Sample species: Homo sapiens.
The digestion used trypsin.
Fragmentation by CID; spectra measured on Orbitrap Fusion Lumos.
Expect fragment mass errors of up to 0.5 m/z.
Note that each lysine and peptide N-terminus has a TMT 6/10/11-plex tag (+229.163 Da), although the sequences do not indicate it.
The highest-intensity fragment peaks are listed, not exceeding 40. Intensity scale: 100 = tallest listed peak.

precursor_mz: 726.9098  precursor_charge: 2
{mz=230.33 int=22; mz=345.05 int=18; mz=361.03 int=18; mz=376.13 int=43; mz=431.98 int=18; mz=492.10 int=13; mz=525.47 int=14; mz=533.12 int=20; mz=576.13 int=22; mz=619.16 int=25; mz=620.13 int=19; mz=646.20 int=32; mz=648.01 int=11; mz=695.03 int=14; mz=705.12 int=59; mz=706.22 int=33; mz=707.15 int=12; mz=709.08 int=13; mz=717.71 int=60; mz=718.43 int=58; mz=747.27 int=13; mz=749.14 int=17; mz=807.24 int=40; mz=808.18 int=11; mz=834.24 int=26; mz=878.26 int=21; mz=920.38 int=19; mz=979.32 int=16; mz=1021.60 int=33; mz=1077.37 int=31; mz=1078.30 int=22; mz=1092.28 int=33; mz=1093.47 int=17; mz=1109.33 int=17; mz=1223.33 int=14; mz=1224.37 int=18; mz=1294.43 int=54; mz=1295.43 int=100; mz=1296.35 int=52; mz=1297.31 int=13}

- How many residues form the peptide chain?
  The peptide has 10 residues.

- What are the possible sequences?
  {"MATLTSGGEK": "99%"}

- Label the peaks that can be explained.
  y1+ at 376.13, y4+ at 619.16, y5+ at 706.22, y6+ at 807.24, y7+ at 920.38, y8+ at 1021.60, y9+ at 1092.28, b1+ at 361.03, b2+ at 431.98, b3+ at 533.12, b4+ at 646.20, b5+ at 747.27, b6+ at 834.24, b9+ at 1077.37, precursor-H2O++ at 717.71, y5+ iso1 at 707.15, y6+ iso1 at 808.18, b9+ iso1 at 1078.30, y9+ iso1 at 1093.47

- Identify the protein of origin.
  G patch domain-containing protein 4 (GPATCH4, Q5T3I0), residues 112 to 121.

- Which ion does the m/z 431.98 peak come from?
  That peak, m/z 431.98, is b2+: the first 2 residues (MA), charge 1+.

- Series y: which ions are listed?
  y1, y4, y5, y6, y7, y8 and y9.